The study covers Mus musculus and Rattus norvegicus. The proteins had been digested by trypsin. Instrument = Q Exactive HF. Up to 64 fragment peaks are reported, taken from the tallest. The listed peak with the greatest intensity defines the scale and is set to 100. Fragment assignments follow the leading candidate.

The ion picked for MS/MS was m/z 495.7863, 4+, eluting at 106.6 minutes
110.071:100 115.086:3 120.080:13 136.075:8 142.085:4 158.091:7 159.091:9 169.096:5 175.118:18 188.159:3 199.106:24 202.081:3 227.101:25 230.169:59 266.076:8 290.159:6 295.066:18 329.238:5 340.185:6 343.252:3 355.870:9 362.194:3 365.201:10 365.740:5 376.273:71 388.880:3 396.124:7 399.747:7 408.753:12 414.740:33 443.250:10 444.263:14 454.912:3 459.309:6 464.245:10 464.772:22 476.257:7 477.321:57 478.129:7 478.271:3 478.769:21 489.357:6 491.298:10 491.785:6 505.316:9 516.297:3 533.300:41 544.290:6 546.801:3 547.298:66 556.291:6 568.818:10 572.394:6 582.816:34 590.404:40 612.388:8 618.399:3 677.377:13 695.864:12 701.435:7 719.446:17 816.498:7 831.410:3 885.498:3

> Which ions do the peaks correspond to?
376.27 (y1 +K(tmt)); 477.32 (y2 +T); 590.40 (y3 +L); 719.45 (y4 +E); 816.50 (y5 +P); 408.75 (y5++); 329.24 (b1 +(tmt)-V); 444.26 (b2 +D); 414.74 (b5++ +RLD); 885.50 (b6 +G); 443.25 (b6++); 478.77 (b7++ +A); 547.30 (b8++ +H); 365.20 (b8+++); 582.82 (b9++ +A); 388.88 (b9+++); 695.86 (b11++ +PE); 464.25 (b11+++); 459.31 (y2-H2O); 572.39 (y3-H2O); 701.44 (y4-H2O); 399.75 (y5-H2O++); 169.10 (internal AP); 199.11 (internal PE-CO); 227.10 (internal PE); 340.19 (internal PEL); 110.07 (imm H); 230.17 (intact tag)

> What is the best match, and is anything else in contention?
(tmt)-VDRLDGAHAPELTK(tmt)
Match confidence: confident, 99%

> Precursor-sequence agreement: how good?
Error in ppm: -2.3 (calculated m/z 495.7874).